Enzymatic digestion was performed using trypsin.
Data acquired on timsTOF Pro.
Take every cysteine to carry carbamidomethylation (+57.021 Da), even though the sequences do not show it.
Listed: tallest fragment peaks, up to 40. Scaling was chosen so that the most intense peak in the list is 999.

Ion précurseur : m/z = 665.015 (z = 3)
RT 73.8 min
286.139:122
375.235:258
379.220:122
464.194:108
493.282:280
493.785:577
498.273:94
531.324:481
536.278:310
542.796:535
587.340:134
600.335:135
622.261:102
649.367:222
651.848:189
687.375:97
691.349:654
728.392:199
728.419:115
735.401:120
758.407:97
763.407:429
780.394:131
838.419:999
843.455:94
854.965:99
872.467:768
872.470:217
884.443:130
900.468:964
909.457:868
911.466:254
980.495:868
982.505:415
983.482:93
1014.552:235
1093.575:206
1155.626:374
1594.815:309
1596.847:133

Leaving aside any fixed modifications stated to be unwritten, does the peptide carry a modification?
None to report.

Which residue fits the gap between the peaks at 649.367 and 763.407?
The step is 114.040; asparagine (N) has residue mass 114.043 and matches it.

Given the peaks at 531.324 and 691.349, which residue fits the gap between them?
Between the peaks lies a gap of 160.025, matching cysteine (C) with carbamidomethylation, for which the residue mass is 160.031.

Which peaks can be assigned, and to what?
286.139 -> b3 | 375.235 -> y3 | 464.194 -> internal FCGV | 498.273 -> b9-H2O^2 | 531.324 -> y5 | 536.278 -> b5 | 542.796 -> b10^2 | 649.367 -> b6 | 651.848 -> b12^2 | 691.349 -> y6 | 763.407 -> b7 | 838.419 -> y7 | 872.470 -> a8 | 900.468 -> b8 | 909.457 -> y8 | 980.495 -> y9 | 1093.575 -> y10 | 1155.626 -> b11 | 1594.815 -> y14

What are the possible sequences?
GDLLHLNHLAAFCGVSIR - very strong, 99%